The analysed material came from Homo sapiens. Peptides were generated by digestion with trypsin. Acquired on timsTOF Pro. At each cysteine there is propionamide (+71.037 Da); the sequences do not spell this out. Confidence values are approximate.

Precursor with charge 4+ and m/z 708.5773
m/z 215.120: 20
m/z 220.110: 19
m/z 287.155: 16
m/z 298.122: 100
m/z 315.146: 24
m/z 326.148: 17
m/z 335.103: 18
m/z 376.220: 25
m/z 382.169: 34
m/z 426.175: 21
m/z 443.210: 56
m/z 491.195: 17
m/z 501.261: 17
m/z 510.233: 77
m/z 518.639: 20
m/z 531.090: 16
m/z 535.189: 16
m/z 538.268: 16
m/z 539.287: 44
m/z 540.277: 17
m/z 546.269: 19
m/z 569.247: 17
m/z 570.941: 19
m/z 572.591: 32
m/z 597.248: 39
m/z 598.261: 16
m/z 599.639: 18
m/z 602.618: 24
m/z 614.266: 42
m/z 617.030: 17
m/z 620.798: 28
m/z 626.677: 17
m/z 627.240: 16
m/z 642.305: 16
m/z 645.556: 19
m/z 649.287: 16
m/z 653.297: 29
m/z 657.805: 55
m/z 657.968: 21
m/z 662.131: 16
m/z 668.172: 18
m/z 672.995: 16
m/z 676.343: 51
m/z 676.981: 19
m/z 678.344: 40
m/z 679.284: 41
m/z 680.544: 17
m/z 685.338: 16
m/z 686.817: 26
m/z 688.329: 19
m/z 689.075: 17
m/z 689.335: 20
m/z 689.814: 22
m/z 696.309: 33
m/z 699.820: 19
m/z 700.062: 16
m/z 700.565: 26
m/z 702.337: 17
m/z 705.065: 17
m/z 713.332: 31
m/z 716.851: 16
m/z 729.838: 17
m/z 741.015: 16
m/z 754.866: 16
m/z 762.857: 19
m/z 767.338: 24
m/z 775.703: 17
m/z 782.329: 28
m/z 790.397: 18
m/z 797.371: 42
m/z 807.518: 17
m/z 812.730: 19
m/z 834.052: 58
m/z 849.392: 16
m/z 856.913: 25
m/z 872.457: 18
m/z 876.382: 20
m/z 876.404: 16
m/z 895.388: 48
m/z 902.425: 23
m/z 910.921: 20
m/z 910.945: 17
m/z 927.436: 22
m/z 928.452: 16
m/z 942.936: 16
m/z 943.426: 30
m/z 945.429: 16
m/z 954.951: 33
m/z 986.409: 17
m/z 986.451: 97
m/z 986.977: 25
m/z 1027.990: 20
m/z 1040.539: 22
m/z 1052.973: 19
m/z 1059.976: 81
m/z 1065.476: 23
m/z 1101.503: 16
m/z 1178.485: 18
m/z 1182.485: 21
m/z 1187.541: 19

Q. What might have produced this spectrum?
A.
* WQQGNVFSCSVM[+15.9949]HEALHNHYTQK (confidence 99%)

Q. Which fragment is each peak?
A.
- 287.155: a2
- 298.122: b2-17
- 315.146: b2
- 376.220: y3
- 426.175: b3-17
- 443.210: b3
- 539.287: y4
- 570.941: y14(3+)
- 597.248: b5-17
- 614.266: b5
- 620.798: y10(2+)
- 657.968: y16(3+)
- 676.343: y5
- 689.335: y11(2+)
- 696.309: b6-17
- 713.332: b6
- 762.857: y12(2+)
- 790.397: y6
- 927.436: y7
- 942.936: y15(2+)
- 986.451: y16(2+)
- 1040.539: y8
- 1059.976: y17(2+)

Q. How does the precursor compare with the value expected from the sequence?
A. Error in ppm: +3.4 (calculated m/z 708.5749).